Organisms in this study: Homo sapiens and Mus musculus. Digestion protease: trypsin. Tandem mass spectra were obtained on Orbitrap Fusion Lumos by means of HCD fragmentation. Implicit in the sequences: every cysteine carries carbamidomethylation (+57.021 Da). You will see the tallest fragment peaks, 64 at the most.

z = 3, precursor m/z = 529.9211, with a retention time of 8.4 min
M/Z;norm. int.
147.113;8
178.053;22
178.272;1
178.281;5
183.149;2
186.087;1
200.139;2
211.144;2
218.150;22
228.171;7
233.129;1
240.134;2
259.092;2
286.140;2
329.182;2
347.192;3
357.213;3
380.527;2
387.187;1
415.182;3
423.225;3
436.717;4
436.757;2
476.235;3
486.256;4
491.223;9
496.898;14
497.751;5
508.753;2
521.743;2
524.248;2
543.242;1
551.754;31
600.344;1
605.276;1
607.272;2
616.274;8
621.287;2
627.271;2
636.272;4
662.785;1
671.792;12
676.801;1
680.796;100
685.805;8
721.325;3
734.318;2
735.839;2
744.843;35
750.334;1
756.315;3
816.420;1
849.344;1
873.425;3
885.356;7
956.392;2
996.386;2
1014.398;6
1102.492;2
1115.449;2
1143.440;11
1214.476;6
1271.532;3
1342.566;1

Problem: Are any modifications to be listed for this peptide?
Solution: None to report.

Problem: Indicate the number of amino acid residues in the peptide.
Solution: 13 residues.

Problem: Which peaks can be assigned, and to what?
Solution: 147.113: y1+; 218.150: y2+; 347.192: y3+; 476.235: y4+; 605.276: y5+; 734.318: y6+; 849.344: y7+; 1102.492: y9+; 551.754: y9++; 616.274: y10++; 680.796: y11++; 744.843: y12++; 496.898: y12+++; 228.171: b2+; 357.213: b3+; 486.256: b4+; 621.287: b10++; 685.805: b11++; 721.325: b12++; 200.139: y2-H2O+; 329.182: y3-H2O+; 543.242: y9-NH3++; 607.272: y10-H2O++; 1342.566: y11-H2O+; 671.792: y11-H2O++; 735.839: y12-H2O++; 211.144: b2-NH3+; 676.801: b11-H2O++; 524.248: precursor-NH3+++; 259.092: EE internal; 387.187: KEE internal; 627.271: PRDEE internal; 756.315: PRDEEE internal

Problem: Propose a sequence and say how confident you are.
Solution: VKEEPRDEEEEAK [very high]